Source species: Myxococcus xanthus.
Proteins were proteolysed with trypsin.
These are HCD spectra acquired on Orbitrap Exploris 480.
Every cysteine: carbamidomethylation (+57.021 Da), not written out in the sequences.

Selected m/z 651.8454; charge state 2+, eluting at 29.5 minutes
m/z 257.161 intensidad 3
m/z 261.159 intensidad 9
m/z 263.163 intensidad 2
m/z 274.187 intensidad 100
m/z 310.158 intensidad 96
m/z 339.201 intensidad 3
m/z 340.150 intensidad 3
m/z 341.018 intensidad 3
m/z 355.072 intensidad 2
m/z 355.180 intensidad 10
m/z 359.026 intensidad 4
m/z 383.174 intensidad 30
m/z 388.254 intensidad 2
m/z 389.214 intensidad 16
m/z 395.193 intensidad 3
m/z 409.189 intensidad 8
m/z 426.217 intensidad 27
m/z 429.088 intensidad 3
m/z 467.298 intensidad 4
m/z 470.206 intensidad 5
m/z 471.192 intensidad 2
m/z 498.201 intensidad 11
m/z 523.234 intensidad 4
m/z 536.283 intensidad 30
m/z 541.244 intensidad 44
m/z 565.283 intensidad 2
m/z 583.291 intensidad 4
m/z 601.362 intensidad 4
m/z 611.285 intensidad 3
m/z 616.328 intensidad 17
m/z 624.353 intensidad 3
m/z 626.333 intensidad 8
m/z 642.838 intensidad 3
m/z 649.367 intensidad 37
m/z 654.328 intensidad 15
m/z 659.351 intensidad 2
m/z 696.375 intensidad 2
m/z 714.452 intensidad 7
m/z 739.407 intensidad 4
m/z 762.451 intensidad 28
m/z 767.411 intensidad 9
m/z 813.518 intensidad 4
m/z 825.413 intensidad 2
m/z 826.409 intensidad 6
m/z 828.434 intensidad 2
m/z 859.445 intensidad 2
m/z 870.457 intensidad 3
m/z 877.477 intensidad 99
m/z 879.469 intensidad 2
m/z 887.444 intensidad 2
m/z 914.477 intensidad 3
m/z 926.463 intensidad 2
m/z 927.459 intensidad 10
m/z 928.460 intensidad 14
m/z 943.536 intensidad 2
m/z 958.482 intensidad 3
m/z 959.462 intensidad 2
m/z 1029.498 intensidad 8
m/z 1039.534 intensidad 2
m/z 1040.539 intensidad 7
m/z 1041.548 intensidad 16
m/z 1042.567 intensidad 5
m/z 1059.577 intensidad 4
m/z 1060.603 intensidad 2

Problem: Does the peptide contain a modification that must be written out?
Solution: Yes, the peptide is modified: biotinylation on K2.

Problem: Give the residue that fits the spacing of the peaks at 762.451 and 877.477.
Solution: The spacing of 115.026 matches aspartate (D), whose residue mass is 115.027.

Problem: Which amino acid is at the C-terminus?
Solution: Arginine, R.

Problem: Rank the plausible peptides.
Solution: AK[+226.0776]DILFDVR (high, 90%)

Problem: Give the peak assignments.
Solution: 257.16 (y2-NH3); 261.16 (internal LF); 274.19 (y2); 389.21 (y3); 409.19 (b2-NH3); 426.22 (b2); 470.21 (internal K[+226.0776]D); 523.23 (b3-H2O); 536.28 (y4); 541.24 (b3); 583.29 (internal K[+226.0776]DI); 616.33 (y8++); 626.33 (a4); 642.84 (parent-H2O++); 649.37 (y5); 654.33 (b4); 696.38 (internal K[+226.0776]DIL); 762.45 (y6); 767.41 (b5); 877.48 (y7); 914.48 (b6); 1029.50 (b7)

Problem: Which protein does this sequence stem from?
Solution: Chaperonin GroEL 2 (groEL2, Q1D2S1), residues 2 to 10.

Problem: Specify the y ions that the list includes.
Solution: y2, y3, y4, y5, y6, y7 and y8.

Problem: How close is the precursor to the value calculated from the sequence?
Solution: That is an error of -3.0 ppm, since the calculated m/z is 651.8474.